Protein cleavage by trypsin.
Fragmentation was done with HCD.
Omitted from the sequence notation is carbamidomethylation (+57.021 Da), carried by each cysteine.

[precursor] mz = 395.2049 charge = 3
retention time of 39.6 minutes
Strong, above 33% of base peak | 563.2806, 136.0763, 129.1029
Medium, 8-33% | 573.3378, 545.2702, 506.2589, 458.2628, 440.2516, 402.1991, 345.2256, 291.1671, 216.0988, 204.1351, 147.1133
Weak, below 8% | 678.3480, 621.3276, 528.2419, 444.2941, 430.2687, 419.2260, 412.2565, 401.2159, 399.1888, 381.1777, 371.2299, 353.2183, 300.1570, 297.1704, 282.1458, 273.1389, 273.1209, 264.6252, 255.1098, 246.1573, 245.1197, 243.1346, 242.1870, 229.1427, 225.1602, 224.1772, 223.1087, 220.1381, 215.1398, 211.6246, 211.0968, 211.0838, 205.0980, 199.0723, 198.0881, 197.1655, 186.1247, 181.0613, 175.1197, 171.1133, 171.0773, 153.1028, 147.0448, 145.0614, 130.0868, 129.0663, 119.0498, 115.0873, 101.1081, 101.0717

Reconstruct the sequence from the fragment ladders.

Precursor m/z = 395.2049, charge = 3+, neutral mass = 1182.593 Da.

y ladder, starting at 19.018 for water plus a proton, read from the C-terminus:
y1 147.1133: +128.0955 = K
y2 204.1351: +57.0218 = G
y3 291.1671: +87.0320 = S
y4 419.2260: +128.0589 = Q
y5 506.2589: +87.0329 = S
y6 563.2806: +57.0217 = G
Going from the last y ion to the whole peptide (MH+): 620.32 = a stretch of undetermined residues

b ions in order from the N-terminus, measured from a proton (1.007):
b2 242.1870: +241.1797 = possibly K + L/I
b3 371.2299: +129.0429 = E
b4 458.2628: +87.0329 = S
b5 621.3276: +163.0648 = Y
b6 678.3480: +57.0204 = G

Putting the steps together: (241.1797 Da)ESYGSQSGK. This is not a full sequence.

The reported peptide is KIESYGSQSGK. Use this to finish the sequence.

- KI: calculated 241.179, observed 241.1797
Its calculated mass is 1182.588 Da, and the precursor gives 1182.593.

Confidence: 99%
Marked peaks:
imm Q 101.07
a(1) 101.11
y(1)-H2O 129.10
y(1)-NH3 130.09
imm Y 136.08
internal GS 145.06
y(1) 147.11
y(2)-H2O 186.12
internal SQ-H2O 198.09
y(2) 204.14
internal IE-CO 215.14
internal SQ 216.10
b(2)-H2O 224.18
b(2)-NH3 225.16
b(2) 242.19
internal IE 243.13
y(5)-NH3++ 245.12
internal GSQ-H2O 255.11
internal GSQ 273.12
y(6)-H2O++ 273.14
y(6)++ 282.15
y(3) 291.17
b(3)-H2O 353.22
b(3) 371.23
y(4)-H2O 401.22
y(4)-NH3 402.20
y(4) 419.23
a(4) 430.27
b(4)-H2O 440.25
b(4) 458.26
y(5) 506.26
y(6)-H2O 545.27
y(6) 563.28
b(5) 621.33
b(6) 678.35